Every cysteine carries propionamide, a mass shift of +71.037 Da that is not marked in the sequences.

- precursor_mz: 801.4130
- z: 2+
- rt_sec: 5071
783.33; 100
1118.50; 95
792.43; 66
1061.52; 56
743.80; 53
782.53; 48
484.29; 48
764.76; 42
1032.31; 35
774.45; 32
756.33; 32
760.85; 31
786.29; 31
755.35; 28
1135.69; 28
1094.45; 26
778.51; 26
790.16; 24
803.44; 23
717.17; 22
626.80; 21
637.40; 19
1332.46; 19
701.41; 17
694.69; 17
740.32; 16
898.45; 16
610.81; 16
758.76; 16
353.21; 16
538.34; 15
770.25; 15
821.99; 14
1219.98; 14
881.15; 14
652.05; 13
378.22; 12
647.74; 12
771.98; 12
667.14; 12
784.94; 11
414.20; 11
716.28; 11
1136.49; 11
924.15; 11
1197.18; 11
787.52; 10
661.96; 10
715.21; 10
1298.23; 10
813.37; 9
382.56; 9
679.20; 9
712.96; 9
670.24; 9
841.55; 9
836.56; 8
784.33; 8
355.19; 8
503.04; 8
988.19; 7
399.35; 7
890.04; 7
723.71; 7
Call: AVVLTGPGELEMTER
Conf.: almost certain, 98%
Elemental formula: C68H116N18O24S
Precursor mass error: -1.0 ppm
Matched intensity: 23%
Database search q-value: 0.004
Source protein: Alcohol dehydrogenase (CPZ25_001450, A0A4P9C3S3)
Location: 3-17
Measured neutral mass: 1600.811 Da
Order not fixed by the main ion series: A1-V2, V3-T5, P7-E9, L10-R15
Fragment ions: 355.19 is a4, 484.29 is b5, 716.28 is y13 2+, 778.51 is y6, 792.43 is precursor-H2O 2+, 1061.52 is y9, 1118.50 is y10

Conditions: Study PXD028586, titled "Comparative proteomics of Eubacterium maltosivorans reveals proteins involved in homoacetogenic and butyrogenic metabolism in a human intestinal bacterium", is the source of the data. Derived from Eubacterium maltosivorans. The digesting enzyme was trypsin. The spectra come from LTQ Orbitrap, and fragmentation was by CID. The fragment scans are low resolution (about ±0.5 m/z).